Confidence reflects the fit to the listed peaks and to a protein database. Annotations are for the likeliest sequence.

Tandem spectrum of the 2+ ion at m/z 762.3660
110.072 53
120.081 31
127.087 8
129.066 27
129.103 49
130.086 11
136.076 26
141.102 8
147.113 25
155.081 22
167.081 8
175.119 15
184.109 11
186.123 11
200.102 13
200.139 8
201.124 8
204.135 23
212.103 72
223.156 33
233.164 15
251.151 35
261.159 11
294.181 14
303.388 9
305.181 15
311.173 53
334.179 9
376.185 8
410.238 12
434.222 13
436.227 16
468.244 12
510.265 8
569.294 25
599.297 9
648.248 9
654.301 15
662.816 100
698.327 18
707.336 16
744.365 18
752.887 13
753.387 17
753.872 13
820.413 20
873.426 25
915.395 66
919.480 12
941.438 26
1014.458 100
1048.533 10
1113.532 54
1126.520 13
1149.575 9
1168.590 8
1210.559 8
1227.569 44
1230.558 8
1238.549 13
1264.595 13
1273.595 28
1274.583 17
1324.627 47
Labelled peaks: 110.072 -> Imm-H; 120.081 -> Imm-F; 129.103 -> y1-H2O; 130.086 -> y1-NH3; 136.076 -> Imm-Y; 147.113 -> y1; 223.156 -> a2; 251.151 -> b2; 294.181 -> y2; 941.438 -> y8; 1126.520 -> y10; 1230.558 -> b11; 1273.595 -> y11
Likeliest peptide: HLFGQPNSAYDFK
P(correct): 90%
Mods: none
Calculated mass: 1522.7205 Da
Mass error: -2.0 ppm
Share of listed intensity explained: 24%
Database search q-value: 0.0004
Source protein: Structural maintenance of chromosomes protein 2 (SMC2, O95347)
Location: 946-958
Stretches of unproven order: H1-L2, G4-Q5, P6-D11

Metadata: Organism of origin: Homo sapiens. Sample details: material: cells; extract: anti-Flag immunoprecipitation. Digestion: trypsin. The measurements used Q Exactive HF as the mass spectrometer and HCD for fragmentation.